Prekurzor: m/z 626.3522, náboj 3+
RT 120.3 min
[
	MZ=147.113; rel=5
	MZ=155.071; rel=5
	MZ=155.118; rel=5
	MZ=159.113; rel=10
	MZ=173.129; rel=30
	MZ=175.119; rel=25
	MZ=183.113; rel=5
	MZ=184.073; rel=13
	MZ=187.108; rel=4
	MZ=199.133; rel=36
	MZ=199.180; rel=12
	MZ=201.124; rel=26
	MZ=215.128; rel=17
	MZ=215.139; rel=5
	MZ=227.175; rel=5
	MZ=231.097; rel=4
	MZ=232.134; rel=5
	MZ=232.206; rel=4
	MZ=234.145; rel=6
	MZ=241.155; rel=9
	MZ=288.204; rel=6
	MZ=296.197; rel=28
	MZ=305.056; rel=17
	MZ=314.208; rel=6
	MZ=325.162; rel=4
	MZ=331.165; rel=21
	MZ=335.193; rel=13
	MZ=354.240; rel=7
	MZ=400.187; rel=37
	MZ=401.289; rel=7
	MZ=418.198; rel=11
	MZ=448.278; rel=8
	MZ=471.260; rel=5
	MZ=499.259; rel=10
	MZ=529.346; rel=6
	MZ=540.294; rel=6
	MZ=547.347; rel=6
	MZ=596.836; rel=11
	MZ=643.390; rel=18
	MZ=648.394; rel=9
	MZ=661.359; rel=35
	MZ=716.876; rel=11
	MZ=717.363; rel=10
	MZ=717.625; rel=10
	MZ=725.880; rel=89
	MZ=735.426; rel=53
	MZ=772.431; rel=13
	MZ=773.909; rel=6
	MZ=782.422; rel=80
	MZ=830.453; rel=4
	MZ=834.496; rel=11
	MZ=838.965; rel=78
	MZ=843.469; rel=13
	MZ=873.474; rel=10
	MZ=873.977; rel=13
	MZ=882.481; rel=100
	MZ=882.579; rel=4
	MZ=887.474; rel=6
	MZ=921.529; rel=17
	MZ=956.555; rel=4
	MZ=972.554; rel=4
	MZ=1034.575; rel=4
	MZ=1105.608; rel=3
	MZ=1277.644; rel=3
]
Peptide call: no confident match
Measured neutral mass: 1876.035 Da

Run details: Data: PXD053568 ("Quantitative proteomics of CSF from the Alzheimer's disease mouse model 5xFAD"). The sample material stems from Mus musculus. Sample details: material: cerebrospinal fluid. The protein sample was treated with trypsin for digestion. Instrument: Q Exactive HF (fragmentation by HCD).